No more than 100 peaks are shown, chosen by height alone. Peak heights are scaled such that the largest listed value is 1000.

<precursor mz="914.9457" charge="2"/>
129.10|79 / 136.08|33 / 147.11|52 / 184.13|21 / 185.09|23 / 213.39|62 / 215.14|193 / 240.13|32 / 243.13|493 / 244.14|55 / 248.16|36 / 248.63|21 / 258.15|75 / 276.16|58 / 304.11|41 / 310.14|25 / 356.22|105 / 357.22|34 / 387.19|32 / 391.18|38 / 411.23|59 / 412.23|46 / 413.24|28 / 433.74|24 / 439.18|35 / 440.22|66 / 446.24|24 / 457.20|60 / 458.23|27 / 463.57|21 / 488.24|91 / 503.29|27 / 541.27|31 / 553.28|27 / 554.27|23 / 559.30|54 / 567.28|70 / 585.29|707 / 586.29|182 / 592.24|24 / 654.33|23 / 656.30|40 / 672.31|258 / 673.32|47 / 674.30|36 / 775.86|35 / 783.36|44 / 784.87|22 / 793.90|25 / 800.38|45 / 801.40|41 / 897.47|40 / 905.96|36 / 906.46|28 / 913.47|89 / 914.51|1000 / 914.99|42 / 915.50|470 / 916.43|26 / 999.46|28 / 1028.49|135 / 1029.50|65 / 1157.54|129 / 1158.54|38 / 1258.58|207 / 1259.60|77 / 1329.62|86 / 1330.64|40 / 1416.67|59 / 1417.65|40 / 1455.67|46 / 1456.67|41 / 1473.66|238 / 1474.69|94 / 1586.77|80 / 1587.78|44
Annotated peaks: y1 +K (147.11) | y2 +E (276.16) | y3 +D (391.18) | y4 +P (488.24) | y5 +P (585.29) | y6 +S (672.31) | y7 +Q (800.38) | y9 +DL (1028.49) | y10 +E (1157.54) | y11 +T (1258.58) | y12 +A (1329.62) | y13 +S (1416.67) | y14 +G (1473.66) | y15 +I (1586.77) | b2 +IE (243.13) | b3 +I (356.22) | b4 +G (413.24) | b8 (801.40) | y1-H2O (129.10) | y2-H2O (258.15) | y5-H2O (567.28) | y7-NH3 (783.36) | y12-H2O²⁺ (656.30) | y14-H2O (1455.67) | y15-H2O²⁺ (784.87) | a2 (215.14) | SP internal (185.09) | PPD internal (310.14) | EIGS internal (387.19) | PPDE internal (439.18) | b2 M+1 (244.14) | b3 M+1 (357.22) | y5 M+1 (586.29) | y6 M+1 (673.32) | y9 M+1 (1029.50) | y10 M+1 (1158.54) | y14-H2O M+1 (1456.67) | y15 M+1 (1587.78)
Sequence: IEIGSATEDLQSPPDEK
Confidence: 0.99
Not ruled out: n/a
Mods: none
Elemental formula: C77H125N19O32
Error: +1.7 ppm
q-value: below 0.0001
Source protein: Cell shape-determining protein MreB (mreB, A0A1H4JYW7)
Location: 215-231
Residues whose order the peaks leave open: I1-E2, D9-L10

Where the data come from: Organism of origin: Maribacter sp. MAR_2009_72. Experimental condition: strain: MAR_2009_72 (DSM 29384); material: cells; medium: HaHa_100V with 0.3 g/L casamino acids; treatment: galactose; dose: 2 g/L; time: harvest at OD600 0.25. Digestion protease: trypsin. The peptide ions were fragmented by HCD; the mass spectrometer was Q Exactive HF.